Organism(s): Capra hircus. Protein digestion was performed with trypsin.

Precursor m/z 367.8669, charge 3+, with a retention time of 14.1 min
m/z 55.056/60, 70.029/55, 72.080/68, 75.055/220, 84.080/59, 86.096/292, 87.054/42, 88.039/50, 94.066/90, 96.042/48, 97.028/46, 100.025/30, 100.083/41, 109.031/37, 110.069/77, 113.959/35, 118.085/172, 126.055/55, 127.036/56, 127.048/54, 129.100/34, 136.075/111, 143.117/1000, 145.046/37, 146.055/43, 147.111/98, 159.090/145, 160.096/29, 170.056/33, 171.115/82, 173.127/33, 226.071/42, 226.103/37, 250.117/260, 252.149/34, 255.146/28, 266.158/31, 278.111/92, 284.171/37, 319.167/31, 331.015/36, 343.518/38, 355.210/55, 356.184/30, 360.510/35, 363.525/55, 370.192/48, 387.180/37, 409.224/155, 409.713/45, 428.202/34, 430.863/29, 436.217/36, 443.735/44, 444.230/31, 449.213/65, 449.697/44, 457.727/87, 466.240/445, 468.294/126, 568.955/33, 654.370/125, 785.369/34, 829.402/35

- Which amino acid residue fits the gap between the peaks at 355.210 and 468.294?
  Observed difference: 113.084. Matching residue: leucine or isoleucine (L/I). Residue mass: 113.084.

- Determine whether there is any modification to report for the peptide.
  No, there is none to report.

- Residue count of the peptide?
  Residue count: 9.

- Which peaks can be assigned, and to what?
  147.11 y(1), 284.17 y(2), 355.21 y(3), 468.29 y(4), 654.37 y(5), 409.22 y(6)²⁺, 466.24 y(7)²⁺, 171.12 b(2), 266.16 y(2)-H2O, 457.73 y(7)-NH3²⁺, 143.12 a(2), 250.12 int NY-CO, 278.11 int NY, 84.08 imm K-NH3, 86.10 imm L/I, 87.05 imm N, 110.07 imm H, 136.08 imm Y, 159.09 imm W

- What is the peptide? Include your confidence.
  GINYWLAHK
Probability: 99%

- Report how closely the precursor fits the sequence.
  Expected m/z 367.8662; deviation +2.0 ppm.

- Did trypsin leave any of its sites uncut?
  Zero.